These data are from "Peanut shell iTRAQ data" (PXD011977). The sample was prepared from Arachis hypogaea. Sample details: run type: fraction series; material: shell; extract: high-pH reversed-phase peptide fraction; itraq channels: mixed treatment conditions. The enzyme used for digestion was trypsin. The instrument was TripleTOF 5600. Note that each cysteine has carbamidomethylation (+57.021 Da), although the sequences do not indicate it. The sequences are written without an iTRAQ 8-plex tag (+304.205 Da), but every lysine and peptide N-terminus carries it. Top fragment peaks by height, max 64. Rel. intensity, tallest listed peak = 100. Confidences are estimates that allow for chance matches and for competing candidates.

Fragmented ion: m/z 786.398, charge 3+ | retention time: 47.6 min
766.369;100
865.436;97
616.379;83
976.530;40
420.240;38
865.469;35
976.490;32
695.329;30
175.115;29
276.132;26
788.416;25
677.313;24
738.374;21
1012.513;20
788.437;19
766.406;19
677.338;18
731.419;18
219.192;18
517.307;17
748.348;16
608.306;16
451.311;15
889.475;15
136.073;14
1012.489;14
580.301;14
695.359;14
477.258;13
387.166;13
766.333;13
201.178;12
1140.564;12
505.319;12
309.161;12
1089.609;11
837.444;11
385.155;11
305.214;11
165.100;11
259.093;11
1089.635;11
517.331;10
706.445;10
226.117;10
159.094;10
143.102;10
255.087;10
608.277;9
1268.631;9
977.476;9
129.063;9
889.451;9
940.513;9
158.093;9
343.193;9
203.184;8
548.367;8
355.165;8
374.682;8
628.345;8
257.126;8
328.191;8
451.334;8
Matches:
- DGMSAVFQQLSTGN[Deamidated]VTAGLR: 99%
Mods: deamidation on N14; Chemical formula: C93[13C]7H165N28[15N]O34S; Theoretical neutral mass: 2356.2000 Da; Intensity explained: 56%; Cleavages seen: 14 of 19; Precursor neutral mass: 2356.172 Da; Stretches of unproven order: G13-N14, T16-R20
Peak labels: y5 = 517.307; y6 = 616.379; y8 = 788.416; y9 = 889.475; y10 = 976.490; y11 = 1089.609; b1 = 420.240; b2 = 477.258; b3 = 608.306; b4 = 695.329; b5 = 766.369; b6 = 865.436; b7 = 1012.513; b8 = 1140.564; b9 = 1268.631; y1-NH3 = 158.093; y14-NH3++ = 738.374; b4-H2O = 677.313; b5-H2O = 748.348; a3 = 580.301; a6 = 837.444; QQ internal = 257.126; FQ internal = 276.132; cleaved tag = 305.214